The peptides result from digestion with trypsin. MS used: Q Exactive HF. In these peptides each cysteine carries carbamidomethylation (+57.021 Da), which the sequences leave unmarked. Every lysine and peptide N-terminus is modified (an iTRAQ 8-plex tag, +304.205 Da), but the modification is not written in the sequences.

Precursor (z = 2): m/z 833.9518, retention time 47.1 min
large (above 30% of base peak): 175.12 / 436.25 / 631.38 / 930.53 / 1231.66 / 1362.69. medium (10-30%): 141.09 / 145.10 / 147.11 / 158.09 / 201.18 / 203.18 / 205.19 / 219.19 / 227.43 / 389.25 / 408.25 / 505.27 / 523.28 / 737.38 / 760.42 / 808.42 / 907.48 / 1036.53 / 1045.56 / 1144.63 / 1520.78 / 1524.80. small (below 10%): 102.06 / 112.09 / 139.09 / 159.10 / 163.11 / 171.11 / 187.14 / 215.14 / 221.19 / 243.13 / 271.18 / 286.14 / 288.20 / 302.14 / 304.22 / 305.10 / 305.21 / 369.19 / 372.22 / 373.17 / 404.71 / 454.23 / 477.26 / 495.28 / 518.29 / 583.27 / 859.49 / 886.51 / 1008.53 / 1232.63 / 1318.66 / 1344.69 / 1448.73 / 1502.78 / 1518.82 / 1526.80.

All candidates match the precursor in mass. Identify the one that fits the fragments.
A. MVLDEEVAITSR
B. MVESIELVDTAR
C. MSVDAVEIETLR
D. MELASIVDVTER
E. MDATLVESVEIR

Select C (MSVDAVEIETLR). The number of matched b and y ions is 3 for A, 3 for B, 17 for C, 3 for D and 4 for E.

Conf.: firm, 99%
Annotated peaks: 175.12 = y1; 288.20 = y2; 389.25 = y3; 518.29 = y4; 631.38 = y5; 760.42 = y6; 859.49 = y7; 930.53 = y8; 1045.56 = y9; 1144.63 = y10; 1231.66 = y11; 436.25 = b1; 523.28 = b2; 737.38 = b4; 808.42 = b5; 907.48 = b6; 1036.53 = b7; 158.09 = y1-NH3; 271.18 = y2-NH3; 372.22 = y3-NH3; 505.27 = b2-H2O; 408.25 = a1; 495.28 = a2; 1008.53 = a7; 171.11 = int AV; 187.14 = int TL-CO; 215.14 = int TL; 243.13 = int EI; 286.14 = int VDA; 302.14 = int SVD; 373.17 = int SVDA; 102.06 = immonium E; 112.09 = immonium R-NH3; 305.21 = tag ion